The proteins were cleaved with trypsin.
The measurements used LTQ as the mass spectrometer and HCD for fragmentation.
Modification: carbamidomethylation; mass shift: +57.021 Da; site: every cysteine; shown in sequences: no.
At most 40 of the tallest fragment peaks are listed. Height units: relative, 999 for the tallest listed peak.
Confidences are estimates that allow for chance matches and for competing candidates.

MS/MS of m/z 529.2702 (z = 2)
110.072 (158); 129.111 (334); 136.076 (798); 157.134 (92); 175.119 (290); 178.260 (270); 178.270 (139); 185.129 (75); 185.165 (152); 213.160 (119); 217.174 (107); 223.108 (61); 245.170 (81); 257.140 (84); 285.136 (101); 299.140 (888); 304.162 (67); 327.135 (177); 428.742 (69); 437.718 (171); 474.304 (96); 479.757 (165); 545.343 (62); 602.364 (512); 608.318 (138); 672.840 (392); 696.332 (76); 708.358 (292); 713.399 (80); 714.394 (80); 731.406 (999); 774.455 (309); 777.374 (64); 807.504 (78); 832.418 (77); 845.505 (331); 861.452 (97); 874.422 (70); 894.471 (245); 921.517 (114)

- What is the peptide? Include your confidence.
  YYEGASVIR
ID confidence: almost certain

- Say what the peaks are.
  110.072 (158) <none>; 129.111 (334) <none>; 136.076 (798) <Y immonium>; 157.134 (92) <none>; 175.119 (290) <y1>; 178.260 (270) <none>; 178.270 (139) <none>; 185.129 (75) <none>; 185.165 (152) <internal VI-CO>; 213.160 (119) <internal VI>; 217.174 (107) <none>; 223.108 (61) <none>; 245.170 (81) <none>; 257.140 (84) <none>; 285.136 (101) <none>; 299.140 (888) <a2>; 304.162 (67) <none>; 327.135 (177) <b2>; 428.742 (69) <none>; 437.718 (171) <none>; 474.304 (96) <y4>; 479.757 (165) <none>; 545.343 (62) <y5>; 602.364 (512) <y6>; 608.318 (138) <none>; 672.840 (392) <none>; 696.332 (76) <none>; 708.358 (292) <none>; 713.399 (80) <y7-H2O>; 714.394 (80) <none>; 731.406 (999) <y7>; 774.455 (309) <none>; 777.374 (64) <none>; 807.504 (78) <none>; 832.418 (77) <none>; 845.505 (331) <none>; 861.452 (97) <none>; 874.422 (70) <none>; 894.471 (245) <y8>; 921.517 (114) <none>

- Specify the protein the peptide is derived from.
  Small ribosomal subunit protein uS8 (rpsH, Q2K9K2), residues 67 to 75.